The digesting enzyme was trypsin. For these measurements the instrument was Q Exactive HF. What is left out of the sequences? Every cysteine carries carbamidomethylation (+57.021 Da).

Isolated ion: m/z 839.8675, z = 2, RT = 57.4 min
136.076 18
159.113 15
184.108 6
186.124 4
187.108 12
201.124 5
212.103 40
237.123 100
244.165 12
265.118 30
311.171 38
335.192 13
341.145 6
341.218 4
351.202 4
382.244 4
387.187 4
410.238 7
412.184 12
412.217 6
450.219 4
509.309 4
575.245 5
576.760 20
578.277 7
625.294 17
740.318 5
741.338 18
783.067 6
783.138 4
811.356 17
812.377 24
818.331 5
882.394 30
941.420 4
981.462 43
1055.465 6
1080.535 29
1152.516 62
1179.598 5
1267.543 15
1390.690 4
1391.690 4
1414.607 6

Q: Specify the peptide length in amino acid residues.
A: Peptide length = 14 residues.

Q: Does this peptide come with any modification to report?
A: Negative.

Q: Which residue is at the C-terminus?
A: Lysine (K).

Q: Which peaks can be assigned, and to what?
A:
y_3	335.192
y_4	450.219
y_5	578.277
y_6	741.338
y_7	812.377
y_8	941.420
y_9	1055.465
y_10	1152.516
y_10²⁺	576.760
y_11	1267.543
y_12	1414.607
b_2	265.118
b_3	412.184
a_2	237.123
internal-PN-CO	184.108
internal-PN	212.103
internal-PNE	341.145
internal-PNEAY	575.245
Imm-Y	136.076

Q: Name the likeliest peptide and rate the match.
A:
1. TYFDPNEAYQDSTK [99%]

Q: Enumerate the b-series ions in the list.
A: b2 and b3.

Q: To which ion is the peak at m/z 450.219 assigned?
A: The peak at m/z 450.219 is assigned to y_4, which represents the last 4 residues (DSTK), charge 1+.

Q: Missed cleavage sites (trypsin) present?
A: No site was missed.

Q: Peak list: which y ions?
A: y3, y4, y5, y6, y7, y8, y9, y10, y11 and y12.